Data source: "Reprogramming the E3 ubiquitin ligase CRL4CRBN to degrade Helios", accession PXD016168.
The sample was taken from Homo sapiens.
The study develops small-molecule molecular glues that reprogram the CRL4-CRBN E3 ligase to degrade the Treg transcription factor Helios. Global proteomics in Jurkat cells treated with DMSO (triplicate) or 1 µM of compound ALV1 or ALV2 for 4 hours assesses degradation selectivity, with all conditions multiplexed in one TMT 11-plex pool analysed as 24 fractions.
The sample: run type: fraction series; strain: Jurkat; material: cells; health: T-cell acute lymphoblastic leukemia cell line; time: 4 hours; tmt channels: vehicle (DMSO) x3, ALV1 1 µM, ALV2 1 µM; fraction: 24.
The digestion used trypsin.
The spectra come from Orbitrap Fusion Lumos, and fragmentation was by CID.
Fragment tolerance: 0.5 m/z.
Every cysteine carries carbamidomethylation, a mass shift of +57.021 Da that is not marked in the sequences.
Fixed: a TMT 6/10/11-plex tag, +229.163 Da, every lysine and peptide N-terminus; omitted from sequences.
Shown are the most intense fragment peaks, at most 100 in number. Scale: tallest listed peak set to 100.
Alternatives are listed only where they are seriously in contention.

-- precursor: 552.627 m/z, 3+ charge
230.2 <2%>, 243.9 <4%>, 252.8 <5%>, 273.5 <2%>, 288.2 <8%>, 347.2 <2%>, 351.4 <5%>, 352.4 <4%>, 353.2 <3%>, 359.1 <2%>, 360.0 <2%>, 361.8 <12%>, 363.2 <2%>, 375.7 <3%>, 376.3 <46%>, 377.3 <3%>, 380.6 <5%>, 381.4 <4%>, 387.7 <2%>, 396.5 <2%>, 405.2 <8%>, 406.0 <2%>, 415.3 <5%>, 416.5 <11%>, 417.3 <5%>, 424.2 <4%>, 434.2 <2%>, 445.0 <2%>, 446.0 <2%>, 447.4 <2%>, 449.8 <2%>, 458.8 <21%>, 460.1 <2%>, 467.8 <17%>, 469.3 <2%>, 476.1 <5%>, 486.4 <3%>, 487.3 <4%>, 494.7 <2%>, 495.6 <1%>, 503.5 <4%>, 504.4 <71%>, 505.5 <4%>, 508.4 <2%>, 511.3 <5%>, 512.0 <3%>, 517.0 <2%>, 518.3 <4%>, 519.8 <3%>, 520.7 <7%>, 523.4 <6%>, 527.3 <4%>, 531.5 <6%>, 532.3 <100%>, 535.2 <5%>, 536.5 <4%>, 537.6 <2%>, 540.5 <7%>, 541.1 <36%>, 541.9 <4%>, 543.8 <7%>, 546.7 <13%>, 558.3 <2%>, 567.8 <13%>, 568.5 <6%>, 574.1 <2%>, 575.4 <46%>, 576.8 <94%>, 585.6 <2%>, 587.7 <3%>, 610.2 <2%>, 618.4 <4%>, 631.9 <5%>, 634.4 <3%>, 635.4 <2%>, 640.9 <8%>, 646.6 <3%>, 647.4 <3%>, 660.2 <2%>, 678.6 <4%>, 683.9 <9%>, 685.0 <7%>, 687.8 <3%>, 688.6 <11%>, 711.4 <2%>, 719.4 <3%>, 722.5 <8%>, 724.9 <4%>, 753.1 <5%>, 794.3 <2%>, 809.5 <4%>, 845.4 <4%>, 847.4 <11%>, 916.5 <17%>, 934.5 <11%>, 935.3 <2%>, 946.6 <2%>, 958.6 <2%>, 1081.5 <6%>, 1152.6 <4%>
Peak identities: 376.3 y(1), 504.4 y(2), 575.4 y(3), 722.5 y(4), 361.8 y(4)++, 809.5 y(5), 405.2 y(5)++, 469.3 y(6)++, 519.8 y(7)++, 618.4 b(4), 719.4 b(5), 847.4 b(6), 424.2 b(6)++, 934.5 b(7), 467.8 b(7)++, 1081.5 b(8), 541.1 b(8)++, 1152.6 b(9), 576.8 b(9)++, 916.5 b(7)-H2O, 458.8 b(7)-H2O++, 532.3 b(8)-H2O++, 567.8 b(9)-H2O++, 546.7 precursor-H2O+++, 377.3 y(1) 13C, 505.5 y(2) 13C
ID: ESGDTQSFAQK
Confidence in the match: 0.99
Modifications: only the fixed ones | Formula: C65[13C]8H116N16[15N]2O25 | Cleavages seen: 7 of 10 | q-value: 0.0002 | Species: Homo sapiens | Measured neutral mass: 1654.859 Da